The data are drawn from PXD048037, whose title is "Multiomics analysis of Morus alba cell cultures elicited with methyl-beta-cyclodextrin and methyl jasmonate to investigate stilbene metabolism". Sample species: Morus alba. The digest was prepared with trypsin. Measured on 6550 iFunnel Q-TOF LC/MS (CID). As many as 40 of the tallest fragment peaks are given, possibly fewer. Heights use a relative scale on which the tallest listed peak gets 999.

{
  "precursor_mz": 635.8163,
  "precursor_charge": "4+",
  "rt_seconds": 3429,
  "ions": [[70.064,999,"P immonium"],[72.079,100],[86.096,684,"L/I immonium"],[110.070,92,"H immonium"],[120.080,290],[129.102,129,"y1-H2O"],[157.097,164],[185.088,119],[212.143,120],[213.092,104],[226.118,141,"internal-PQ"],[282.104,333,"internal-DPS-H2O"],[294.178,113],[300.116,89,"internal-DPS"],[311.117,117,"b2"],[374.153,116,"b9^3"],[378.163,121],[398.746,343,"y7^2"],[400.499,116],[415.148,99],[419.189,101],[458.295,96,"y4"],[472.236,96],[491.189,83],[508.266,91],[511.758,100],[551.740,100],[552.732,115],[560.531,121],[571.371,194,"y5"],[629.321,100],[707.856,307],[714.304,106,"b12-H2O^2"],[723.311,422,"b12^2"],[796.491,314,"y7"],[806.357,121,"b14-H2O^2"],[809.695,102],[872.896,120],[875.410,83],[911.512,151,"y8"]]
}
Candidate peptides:
- [Acetyl]-MHSQNHQQSPLDPSDPQLPTIK	0.90
Elemental formula: C108H170N32O37S; Monoisotopic mass: 2539.2125 Da; Error: +9.3 ppm; Bonds covered: 7 of 21; Protein: UspA domain-containing protein (L484_000044, W9SF43); Residues whose order the peaks leave open: M1-H2, S3-S9, P10-D12, P13-S14, P16-Q17, P19-K22